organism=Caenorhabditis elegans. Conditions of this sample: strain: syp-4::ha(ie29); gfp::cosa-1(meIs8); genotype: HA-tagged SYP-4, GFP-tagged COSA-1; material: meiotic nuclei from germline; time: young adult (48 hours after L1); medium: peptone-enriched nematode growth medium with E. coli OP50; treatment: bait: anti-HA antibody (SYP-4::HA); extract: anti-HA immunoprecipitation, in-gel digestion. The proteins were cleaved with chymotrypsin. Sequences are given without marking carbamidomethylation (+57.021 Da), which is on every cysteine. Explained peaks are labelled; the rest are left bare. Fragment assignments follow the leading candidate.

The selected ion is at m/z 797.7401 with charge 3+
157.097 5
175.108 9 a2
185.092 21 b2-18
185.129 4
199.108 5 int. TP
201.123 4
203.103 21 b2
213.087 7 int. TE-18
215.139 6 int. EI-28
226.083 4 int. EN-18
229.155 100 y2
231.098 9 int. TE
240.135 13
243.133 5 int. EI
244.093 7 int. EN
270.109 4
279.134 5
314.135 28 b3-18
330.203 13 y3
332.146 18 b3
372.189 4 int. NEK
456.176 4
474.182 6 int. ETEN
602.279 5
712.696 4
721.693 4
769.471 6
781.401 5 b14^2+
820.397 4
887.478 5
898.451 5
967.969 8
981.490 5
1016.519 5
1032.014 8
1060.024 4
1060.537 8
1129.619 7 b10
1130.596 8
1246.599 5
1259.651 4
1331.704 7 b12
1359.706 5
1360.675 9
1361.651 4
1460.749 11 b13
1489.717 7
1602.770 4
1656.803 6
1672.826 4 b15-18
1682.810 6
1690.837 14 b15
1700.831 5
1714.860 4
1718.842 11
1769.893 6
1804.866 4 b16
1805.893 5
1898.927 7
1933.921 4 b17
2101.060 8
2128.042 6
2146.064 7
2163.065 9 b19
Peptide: TTEIGKIRTEMAETENEKTPL - near certain
PTMs: none
Molecular formula: C100H171N27O38S
Precursor mass error: -0.6 ppm
Intensity explained: 59%
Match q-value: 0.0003
Protein match: Calcium-transporting ATPase (sca-1, G5EEK8)
Protein's organism: Caenorhabditis elegans
Neutral mass: 2390.198 Da
Residues whose order the peaks leave open: I4-E10, M11-A12, P20-L21